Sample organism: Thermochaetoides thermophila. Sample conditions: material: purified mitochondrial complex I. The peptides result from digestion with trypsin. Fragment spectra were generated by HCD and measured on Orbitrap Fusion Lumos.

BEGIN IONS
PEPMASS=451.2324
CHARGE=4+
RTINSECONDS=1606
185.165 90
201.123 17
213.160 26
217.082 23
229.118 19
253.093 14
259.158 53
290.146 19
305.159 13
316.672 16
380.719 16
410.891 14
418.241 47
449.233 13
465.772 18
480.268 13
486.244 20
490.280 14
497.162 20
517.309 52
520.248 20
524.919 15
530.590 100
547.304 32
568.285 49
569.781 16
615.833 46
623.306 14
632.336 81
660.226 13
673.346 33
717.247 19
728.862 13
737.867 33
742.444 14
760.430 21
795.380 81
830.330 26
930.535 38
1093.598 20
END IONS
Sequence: VLDEDHYGLKDVKDR
Est. probability: 0.99
PTMs: none
Precursor error: -0.1 ppm
Matched intensity: 82%
Bonds covered: 12 of 14
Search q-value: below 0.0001
Protein: Lon protease homolog, mitochondrial (PIM1, G0S8D7)
Position in protein: 569-583
Species: Chaetomium thermophilum
Precursor neutral mass: 1800.900 Da
Stretches of unproven order: G8-L9, D14-R15
Annotation:
185.165: a2
201.123: int LD-CO
213.160: b2
229.118: int LD
253.093: int DH
259.158: y4++
290.146: y2
316.672: y5++
380.719: y6++
410.891: y10+++
418.241: y3
449.233: y11+++
465.772: y8++
497.162: int DEDH
517.309: y4
530.590: y13+++
547.304: y9++
568.285: y14+++
615.833: y10++
632.336: y5
673.346: y11++
728.862: y12-H2O++
737.867: y12++
760.430: y6
795.380: y13++
930.535: y8
1093.598: y9